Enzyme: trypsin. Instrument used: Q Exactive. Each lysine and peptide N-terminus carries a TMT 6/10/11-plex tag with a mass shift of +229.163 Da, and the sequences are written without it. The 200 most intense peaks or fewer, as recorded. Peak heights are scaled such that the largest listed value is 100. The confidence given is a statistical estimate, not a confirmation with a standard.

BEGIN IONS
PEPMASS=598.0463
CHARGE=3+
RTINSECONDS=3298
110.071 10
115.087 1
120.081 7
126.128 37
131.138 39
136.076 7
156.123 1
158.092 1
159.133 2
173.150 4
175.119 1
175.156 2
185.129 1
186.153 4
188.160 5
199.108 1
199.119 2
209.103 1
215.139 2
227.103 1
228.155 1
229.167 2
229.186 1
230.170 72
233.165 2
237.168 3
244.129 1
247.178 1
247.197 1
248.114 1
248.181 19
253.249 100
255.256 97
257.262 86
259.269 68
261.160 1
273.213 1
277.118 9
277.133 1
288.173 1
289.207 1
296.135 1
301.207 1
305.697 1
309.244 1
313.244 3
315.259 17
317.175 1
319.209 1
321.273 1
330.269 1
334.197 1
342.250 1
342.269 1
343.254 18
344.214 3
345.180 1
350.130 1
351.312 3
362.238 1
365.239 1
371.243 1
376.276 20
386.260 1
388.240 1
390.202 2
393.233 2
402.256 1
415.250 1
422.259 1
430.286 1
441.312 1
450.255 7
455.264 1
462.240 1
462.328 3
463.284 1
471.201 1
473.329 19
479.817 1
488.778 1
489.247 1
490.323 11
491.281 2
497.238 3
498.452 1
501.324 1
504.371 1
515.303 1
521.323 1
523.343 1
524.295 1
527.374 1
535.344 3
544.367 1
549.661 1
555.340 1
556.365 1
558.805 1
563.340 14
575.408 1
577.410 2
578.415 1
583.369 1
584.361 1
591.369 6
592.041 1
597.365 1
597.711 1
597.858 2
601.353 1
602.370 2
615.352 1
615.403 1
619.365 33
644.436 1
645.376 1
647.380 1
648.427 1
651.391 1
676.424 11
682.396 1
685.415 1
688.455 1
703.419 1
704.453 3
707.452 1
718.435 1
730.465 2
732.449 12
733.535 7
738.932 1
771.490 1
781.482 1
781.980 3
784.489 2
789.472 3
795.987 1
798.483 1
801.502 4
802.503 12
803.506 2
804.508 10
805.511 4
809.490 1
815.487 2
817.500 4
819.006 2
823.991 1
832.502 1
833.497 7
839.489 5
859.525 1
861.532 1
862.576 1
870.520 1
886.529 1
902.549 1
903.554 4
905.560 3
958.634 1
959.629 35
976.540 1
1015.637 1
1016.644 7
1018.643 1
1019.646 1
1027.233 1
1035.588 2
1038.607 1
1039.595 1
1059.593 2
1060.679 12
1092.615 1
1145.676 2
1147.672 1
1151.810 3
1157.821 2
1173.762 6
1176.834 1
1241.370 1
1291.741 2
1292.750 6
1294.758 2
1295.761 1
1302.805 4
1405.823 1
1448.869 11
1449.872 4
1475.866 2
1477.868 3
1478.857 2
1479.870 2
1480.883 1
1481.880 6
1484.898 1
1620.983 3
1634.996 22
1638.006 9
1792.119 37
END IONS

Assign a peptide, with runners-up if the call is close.
LFEITPEKK
Reliability: high, 99%

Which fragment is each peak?
- 230.17: whole tag
- 131.14: reporter ion
- 126.13: reporter ion
- 1792.12: parent
- 959.63: y4
- 619.37: b3
- 376.28: y1
- 343.25: b1
- 315.26: a1
- 1060.68: y5
- 732.45: b4
- 490.32: b2
- 833.50: b5
- 733.54: y2
- 120.08: Imm-F
- 1173.76: y6
- 591.37: a3
- 1302.81: y7
- 704.45: a4
- 462.33: a2
- 390.20: internal-FEI
- 1059.59: b7
- 815.49: b5-H2O
- 601.35: b3-H2O
- 584.36: internal-PEK
- 592.04: parent-H2O+++
- 862.58: y3

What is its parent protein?
Convicilin (CVCA, P13915, Pisum sativum), residues 386 to 394 (not unique: other genes encoding it, 3).

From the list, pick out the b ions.
b1, b2, b3, b4, b5 and b7.

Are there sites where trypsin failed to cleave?
1, on the C-terminal side of K8.

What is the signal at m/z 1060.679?
The signal at m/z 1060.679 is annotated y5: the last 5 residues (TPEKK), charge 1+.